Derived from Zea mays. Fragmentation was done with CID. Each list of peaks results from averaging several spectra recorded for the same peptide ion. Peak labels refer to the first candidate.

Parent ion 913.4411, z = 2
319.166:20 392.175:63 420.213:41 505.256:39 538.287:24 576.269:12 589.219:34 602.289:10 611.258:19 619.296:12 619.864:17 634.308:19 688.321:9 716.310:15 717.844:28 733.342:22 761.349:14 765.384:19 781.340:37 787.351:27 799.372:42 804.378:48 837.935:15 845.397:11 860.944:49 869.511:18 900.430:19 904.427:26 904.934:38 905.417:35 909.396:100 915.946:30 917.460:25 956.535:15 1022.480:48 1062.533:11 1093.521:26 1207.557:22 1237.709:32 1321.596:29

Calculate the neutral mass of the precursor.
1824.868 Da, from (m/z − 1.00728) × 2.

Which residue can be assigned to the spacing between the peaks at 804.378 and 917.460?
It works out to 113.082, which fits leucine or isoleucine (L/I) (residue mass 113.084).

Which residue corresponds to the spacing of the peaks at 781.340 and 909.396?
For a gap of 128.056, the match is glutamine (Q), with residue mass 128.059.

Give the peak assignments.
319.166 y3; 392.175 b3; 420.213 y4; 505.256 b4; 619.296 b5; 634.308 y6; 716.310 b6-NH3; 717.844 y13^2; 733.342 b6; 781.340 y7; 787.351 b7-NH3; 799.372 y14^2; 804.378 b7; 845.397 y8-CH4SO; 900.430 b8-NH3; 904.427 parent-H2O^2; 904.934 parent-H2O^2 iso1; 909.396 y8; 917.460 b8; 1022.480 y9; 1093.521 y10; 1207.557 y11; 1321.596 y12

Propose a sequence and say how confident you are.
DLYINNAIQM[Oxidation]DVTGSR
Confidence in the match: 0.99
Alternatives: none found